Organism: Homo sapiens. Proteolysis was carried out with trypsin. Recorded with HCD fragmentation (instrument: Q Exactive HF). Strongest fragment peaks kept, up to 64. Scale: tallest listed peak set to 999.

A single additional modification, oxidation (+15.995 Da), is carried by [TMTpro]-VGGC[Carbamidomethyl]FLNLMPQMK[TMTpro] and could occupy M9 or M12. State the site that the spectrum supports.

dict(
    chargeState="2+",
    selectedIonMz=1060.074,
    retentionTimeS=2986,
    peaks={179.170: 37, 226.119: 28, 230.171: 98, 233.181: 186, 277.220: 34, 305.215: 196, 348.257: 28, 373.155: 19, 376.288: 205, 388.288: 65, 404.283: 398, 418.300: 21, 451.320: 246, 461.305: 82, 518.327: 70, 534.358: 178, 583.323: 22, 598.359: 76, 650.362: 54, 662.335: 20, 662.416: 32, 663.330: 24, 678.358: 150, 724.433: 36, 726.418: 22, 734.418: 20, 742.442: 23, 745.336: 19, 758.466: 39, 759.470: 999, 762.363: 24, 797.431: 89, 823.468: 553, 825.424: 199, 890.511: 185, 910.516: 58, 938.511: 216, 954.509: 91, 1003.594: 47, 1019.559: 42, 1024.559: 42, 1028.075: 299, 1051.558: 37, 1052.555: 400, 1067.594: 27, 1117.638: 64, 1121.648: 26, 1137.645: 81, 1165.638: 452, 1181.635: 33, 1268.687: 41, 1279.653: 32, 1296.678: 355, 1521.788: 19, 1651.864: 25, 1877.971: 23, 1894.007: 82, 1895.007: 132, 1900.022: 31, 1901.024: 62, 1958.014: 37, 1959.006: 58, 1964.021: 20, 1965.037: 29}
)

Localization to M12 is in line with y2 at 598.359, y4 at 823.468 and b9 at 1296.678; localization to M9 is not. The answer is M12, corresponding to [TMTpro]-VGGC[Carbamidomethyl]FLNLMPQM[Oxidation]K[TMTpro].

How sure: 0.99
Peak identities:
mz,ion
226.119,PQ internal
305.215,tag ion
373.155,PQM[Oxidation] internal
376.288,a1
404.283,b1
451.320,y1
461.305,b2
518.327,b3
534.358,y2-CH4SO
598.359,y2
650.362,a4
662.416,y3-CH4SO
678.358,b4
726.418,y3
759.470,y4-CH4SO
797.431,a5
823.468,y4
825.424,b5
890.511,y5-CH4SO
910.516,a6
938.511,b6
954.509,y5
1003.594,y6-CH4SO
1024.559,a7
1028.075,p-CH4SO²⁺
1051.558,p-NH3²⁺
1052.555,b7
1067.594,y6
1117.638,y7-CH4SO
1137.645,a8
1165.638,b8
1181.635,y7
1268.687,a9
1279.653,b9-NH3
1296.678,b9
1521.788,b11
1651.864,y12-CH4SO